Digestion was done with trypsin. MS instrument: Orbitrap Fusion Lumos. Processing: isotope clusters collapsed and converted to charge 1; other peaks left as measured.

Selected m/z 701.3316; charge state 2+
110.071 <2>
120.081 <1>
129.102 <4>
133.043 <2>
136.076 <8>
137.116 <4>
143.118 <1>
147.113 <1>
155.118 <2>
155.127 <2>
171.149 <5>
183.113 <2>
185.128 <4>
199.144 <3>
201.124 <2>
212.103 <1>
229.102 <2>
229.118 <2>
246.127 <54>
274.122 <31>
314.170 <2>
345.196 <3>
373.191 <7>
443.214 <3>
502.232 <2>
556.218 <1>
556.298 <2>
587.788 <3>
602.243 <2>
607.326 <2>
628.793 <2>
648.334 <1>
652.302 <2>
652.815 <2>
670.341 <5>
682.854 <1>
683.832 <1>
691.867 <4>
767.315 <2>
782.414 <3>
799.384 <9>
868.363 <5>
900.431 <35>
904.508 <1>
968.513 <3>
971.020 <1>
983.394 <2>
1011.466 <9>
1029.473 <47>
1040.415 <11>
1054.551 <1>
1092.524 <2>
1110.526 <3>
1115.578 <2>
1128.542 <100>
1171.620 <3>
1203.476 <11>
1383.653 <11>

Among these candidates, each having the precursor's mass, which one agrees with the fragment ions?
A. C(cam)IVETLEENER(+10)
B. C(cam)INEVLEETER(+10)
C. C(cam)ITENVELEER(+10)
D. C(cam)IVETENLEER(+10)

C(cam)IVETENLEER(+10), option D.

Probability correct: 0.99
Interpreted peaks:
y1	185.128
y2	314.170
y3	443.214
y4	556.298
y5	670.341
y6	799.384
y7	900.431
y8	1029.473
y9	1128.542
b2	274.122
b3	373.191
b4	502.232
y8-18	1011.466
y9-18	1110.526
a1	133.043
a2	246.127
a3	345.196
int VE-28	201.124
int VE	229.118